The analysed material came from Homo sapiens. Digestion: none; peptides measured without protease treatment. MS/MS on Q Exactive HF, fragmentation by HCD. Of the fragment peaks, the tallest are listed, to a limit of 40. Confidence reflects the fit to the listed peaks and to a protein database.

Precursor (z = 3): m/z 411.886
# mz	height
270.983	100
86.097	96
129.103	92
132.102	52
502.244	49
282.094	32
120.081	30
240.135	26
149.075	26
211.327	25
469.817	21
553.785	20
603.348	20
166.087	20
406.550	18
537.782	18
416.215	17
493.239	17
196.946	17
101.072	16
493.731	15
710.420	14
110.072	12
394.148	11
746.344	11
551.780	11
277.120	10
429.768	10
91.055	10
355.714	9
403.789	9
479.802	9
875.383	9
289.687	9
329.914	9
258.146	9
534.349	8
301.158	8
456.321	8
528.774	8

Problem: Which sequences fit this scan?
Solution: KESASQTRDVL
Confidence: 0.99
Competing matches: none in contention

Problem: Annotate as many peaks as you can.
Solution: 86.097 is imm(L/I) | 132.102 is y(1) | 502.244 is b(9)^2 | 240.135 is b(2)-18 | 603.348 is y(5) | 416.215 is b(4) | 493.239 is b(9)-18^2 | 101.072 is imm(Q) | 493.731 is b(9)-17^2 | 551.780 is b(10)^2 | 258.146 is b(2)

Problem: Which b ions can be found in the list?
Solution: b2, b4, b9 and b10.

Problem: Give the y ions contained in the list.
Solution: y1 and y5.

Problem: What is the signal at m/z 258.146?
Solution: Peak at m/z 258.146, assigned b(2): the first 2 residues (KE), charge 1+.

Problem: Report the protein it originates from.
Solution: Cytokine receptor-like factor 3 (CRLF3, Q8IUI8), residues 45 to 55.